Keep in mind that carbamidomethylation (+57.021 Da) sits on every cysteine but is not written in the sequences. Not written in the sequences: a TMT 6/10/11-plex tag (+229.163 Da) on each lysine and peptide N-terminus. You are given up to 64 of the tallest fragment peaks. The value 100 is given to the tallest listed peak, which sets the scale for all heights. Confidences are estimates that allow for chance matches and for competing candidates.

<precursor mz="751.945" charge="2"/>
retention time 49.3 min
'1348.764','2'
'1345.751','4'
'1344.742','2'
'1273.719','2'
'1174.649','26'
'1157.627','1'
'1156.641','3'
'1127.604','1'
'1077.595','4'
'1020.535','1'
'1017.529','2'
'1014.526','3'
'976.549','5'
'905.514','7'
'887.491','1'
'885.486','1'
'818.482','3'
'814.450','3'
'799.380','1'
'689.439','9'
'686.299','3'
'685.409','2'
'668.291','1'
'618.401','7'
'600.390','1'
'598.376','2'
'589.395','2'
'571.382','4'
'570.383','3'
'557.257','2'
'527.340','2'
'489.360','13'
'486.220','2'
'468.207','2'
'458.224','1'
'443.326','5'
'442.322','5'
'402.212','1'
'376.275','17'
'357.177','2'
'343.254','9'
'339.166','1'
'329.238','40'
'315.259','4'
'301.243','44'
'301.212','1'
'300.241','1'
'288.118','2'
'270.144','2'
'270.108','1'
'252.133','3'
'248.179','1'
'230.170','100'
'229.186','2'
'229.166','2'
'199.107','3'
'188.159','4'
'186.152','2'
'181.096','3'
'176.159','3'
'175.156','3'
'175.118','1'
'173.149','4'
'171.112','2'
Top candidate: VPTASEAELK
ID confidence: near certain
Elemental formula: C61[13C]8H117N13[15N]2O21 | Share of listed intensity explained: 80% | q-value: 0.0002 | Protein match: Lactosylceramide alpha-2,3-sialyltransferase (St3gal5, O88829) | Position in protein: 147-156
Labelled peaks:
171.112 int(PT-CO)
181.096 int(PT-H2O)
199.107 int(PT)
230.170 cleaved tag
252.133 int(PTA-H2O)
270.108 int(ASE-H2O)
270.144 int(PTA)
288.118 int(ASE)
301.243 a1
329.238 b1
357.177 int(PTAS)
376.275 y1
486.220 int(PTASE)
489.360 y2
527.340 b3
557.257 int(PTASEA)
570.383 a4
598.376 b4
600.390 y3-H2O
618.401 y3
685.409 b5
689.439 y4
814.450 b6
818.482 y5
885.486 b7
905.514 y6
976.549 y7
1014.526 b8
1077.595 y8
1127.604 b9
1156.641 y9-H2O
1157.627 y9-NH3
1174.649 y9

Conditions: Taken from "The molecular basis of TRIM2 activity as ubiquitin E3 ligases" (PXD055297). Organisms in this study: Homo sapiens and Mus musculus. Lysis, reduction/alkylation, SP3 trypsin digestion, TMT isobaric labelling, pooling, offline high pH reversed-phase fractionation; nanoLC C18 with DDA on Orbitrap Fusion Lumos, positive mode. Experimental condition: method: TMT isobaric labelling, high pH reversed-phase fractionation, nanoLC-MS/MS DDA; fraction: fraction 10. Proteolysis: trypsin. The peptide ions were fragmented by HCD.